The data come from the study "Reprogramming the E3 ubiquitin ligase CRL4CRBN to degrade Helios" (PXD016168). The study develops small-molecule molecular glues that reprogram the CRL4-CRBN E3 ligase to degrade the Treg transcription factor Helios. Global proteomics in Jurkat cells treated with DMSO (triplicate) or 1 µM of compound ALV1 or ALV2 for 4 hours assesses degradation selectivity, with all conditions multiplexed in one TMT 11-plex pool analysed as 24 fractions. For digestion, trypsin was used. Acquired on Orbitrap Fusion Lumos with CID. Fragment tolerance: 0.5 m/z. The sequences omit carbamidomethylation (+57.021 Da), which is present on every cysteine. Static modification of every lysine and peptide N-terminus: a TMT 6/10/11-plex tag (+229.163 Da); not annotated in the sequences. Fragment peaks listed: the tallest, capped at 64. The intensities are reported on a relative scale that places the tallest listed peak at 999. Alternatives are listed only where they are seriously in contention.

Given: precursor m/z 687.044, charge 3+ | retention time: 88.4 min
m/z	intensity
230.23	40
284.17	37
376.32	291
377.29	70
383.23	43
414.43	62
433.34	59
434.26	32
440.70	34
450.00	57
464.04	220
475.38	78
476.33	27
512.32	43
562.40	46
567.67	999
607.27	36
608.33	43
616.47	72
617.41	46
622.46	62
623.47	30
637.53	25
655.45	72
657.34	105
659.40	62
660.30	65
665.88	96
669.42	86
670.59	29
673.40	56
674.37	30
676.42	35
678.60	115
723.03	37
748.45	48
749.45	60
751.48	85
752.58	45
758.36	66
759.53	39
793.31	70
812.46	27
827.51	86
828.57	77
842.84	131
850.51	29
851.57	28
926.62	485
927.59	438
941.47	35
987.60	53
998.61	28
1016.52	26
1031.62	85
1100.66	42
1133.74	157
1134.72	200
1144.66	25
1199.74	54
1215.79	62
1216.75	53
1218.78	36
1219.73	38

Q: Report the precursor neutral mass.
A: M = (m/z − 1.00728) × 3 = 2058.110 Da.

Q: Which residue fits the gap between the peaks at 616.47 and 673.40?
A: It works out to 56.93, which fits glycine (G) (residue mass 57.02).

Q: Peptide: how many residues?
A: Its length is 16 residues.

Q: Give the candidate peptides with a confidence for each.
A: TEGVGPGVPGEVEM[Oxidation]VK
Certainty: 99%

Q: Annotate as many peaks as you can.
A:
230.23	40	?
284.17	37	?
376.32	291	y1
377.29	70	y1 isotope
383.23	43	?
414.43	62	?
433.34	59	?
434.26	32	?
440.70	34	?
450.00	57	?
464.04	220	b8²⁺
475.38	78	y2
476.33	27	y2 isotope
512.32	43	b9²⁺
562.40	46	?
567.67	999	y8²⁺
607.27	36	?
608.33	43	?
616.47	72	b4
617.41	46	?
622.46	62	y3
623.47	30	y3 isotope
637.53	25	?
655.45	72	?
657.34	105	?
659.40	62	?
660.30	65	?
665.88	96	?
669.42	86	?
670.59	29	?
673.40	56	b5
674.37	30	b5 isotope
676.42	35	?
678.60	115	?
723.03	37	?
748.45	48	?
749.45	60	?
751.48	85	y4
752.58	45	?
758.36	66	?
759.53	39	?
793.31	70	?
812.46	27	?
827.51	86	b7
828.57	77	?
842.84	131	b15²⁺
850.51	29	y5
851.57	28	?
926.62	485	b8
927.59	438	?
941.47	35	?
987.60	53	?
998.61	28	?
1016.52	26	?
1031.62	85	?
1100.66	42	?
1133.74	157	y8
1134.72	200	?
1144.66	25	?
1199.74	54	?
1215.79	62	?
1216.75	53	?
1218.78	36	?
1219.73	38	?

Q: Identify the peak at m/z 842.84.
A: The peak at m/z 842.84 comes from b15²⁺, that is, the first 15 residues (TEGVGPGVPGEVEMV), charge 2+.

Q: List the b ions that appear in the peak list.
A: b4, b5, b7, b8, b9 and b15.